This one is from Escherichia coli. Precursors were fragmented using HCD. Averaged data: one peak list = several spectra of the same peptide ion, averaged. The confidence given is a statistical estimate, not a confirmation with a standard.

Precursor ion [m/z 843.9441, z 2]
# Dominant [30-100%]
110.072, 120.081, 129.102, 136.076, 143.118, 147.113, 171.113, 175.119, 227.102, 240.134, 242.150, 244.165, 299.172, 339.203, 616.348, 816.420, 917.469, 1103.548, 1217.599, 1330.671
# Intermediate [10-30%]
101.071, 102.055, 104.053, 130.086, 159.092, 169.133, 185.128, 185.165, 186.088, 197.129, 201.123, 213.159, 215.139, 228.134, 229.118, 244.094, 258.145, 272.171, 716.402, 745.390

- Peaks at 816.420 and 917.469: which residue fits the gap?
  Difference 101.049, in line with threonine (T) (residue mass 101.048).

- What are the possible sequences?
  - GLSVLNWTAEAEQLR 0.99

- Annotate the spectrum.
  175.119 = y1, 616.348 = y5, 745.390 = y6, 816.420 = y7, 917.469 = y8, 1103.548 = y9, 1217.599 = y10, 1330.671 = y11, 171.113 = b2, 258.145 = b3, 240.134 = b3-H2O, 339.203 = b4-H2O, 143.118 = a2, 101.071 = Q immonium, 102.055 = E immonium, 159.092 = W immonium